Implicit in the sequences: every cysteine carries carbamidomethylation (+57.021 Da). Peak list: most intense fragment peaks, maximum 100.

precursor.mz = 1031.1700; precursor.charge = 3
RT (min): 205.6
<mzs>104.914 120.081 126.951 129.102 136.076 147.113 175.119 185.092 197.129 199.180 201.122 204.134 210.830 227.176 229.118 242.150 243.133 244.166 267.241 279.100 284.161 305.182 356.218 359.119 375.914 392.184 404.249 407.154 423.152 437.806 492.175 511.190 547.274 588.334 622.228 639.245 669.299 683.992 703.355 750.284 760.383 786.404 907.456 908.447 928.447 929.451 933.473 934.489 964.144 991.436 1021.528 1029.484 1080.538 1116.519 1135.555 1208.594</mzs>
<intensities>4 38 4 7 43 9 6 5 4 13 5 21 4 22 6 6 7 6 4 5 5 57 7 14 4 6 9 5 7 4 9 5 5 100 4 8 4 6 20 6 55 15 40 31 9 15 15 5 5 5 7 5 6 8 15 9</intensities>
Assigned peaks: 588.334 -> y6, 305.182 -> y3, 760.383 -> y8, 136.076 -> immonium Y, 907.456 -> y9, 120.081 -> immonium F, 227.176 -> b2, 204.134 -> y2, 703.355 -> y7, 786.404 -> b7, 1135.555 -> y11, 933.473 -> b8, 359.119 -> int. QDD, 199.180 -> a2, 1208.594 -> b10, 147.113 -> y1, 404.249 -> y4, 129.102 -> y1-H2O, 243.133 -> int. LE, 356.218 -> int. LLE, 1080.538 -> b9, 242.150 -> int. QI, 229.118 -> int. LD, 201.122 -> int. VT, 279.100 -> int. DY, 185.092 -> int. PS, 284.161 -> int. PSV
Candidate: ILLEMGEFFQIQDDYLDLFGDPSVTGK at M+1 (leaning, 80%); or ILLEMGEFFQIQ[Deamidated]DDYLDLFGDPSVTGK (doubtful, 10%)
Protein: Farnesyl pyrophosphate synthase (FDPS, P14324)

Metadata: Sample: Homo sapiens. Conditions of this sample: material: prostate tissue, FFPE radical prostatectomy; method: Super-SILAC spike-in standard, Q Exactive; extract: whole cell protein extract, FASP digest, SAX fractionation. Protease used: trypsin. The method of fragmentation was HCD.